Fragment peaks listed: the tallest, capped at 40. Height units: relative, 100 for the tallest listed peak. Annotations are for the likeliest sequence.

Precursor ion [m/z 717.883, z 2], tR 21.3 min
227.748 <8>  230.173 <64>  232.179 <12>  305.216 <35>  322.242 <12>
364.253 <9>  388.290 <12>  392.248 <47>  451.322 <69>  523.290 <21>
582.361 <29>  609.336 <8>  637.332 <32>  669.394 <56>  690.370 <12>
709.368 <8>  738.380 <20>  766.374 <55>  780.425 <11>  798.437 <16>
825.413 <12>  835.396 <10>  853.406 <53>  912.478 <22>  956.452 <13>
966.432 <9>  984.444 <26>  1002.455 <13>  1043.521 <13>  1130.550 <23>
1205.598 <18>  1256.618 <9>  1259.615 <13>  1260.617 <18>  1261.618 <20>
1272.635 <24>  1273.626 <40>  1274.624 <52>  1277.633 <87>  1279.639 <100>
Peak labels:
- whole tag, 305.216
- a1, 364.253
- b1, 392.248
- y1, 451.322
- b2, 523.290
- y2, 582.361
- a3, 609.336
- b3, 637.332
- y3, 669.394
- prec-NH3^2, 709.368
- a4, 738.380
- b4, 766.374
- y4-H2O, 780.425
- y4, 798.437
- a5, 825.413
- b5-H2O, 835.396
- b5, 853.406
- y5, 912.478
- a6, 956.452
- b6-H2O, 966.432
- b6, 984.444
- y6, 1043.521
First choice: (tmtpro)-SMNESMK(tmtpro)
Estimated probability: 99%
PTMs: a TMTpro tag on the N-terminus and a TMTpro tag on K7
Theoretical neutral mass: 1433.7504 Da
Protein match: Plasminogen receptor (KT) (PLGRKT, Q9HBL7)
Residues: 8-14
Taxon: Homo sapiens
Neutral mass: 1433.751 Da

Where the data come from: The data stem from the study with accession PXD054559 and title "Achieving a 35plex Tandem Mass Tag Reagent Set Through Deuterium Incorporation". Organism(s): Homo sapiens. Conditions of this sample: material: cells. The protein sample was treated with trypsin for digestion. The peptide ions were fragmented by HCD.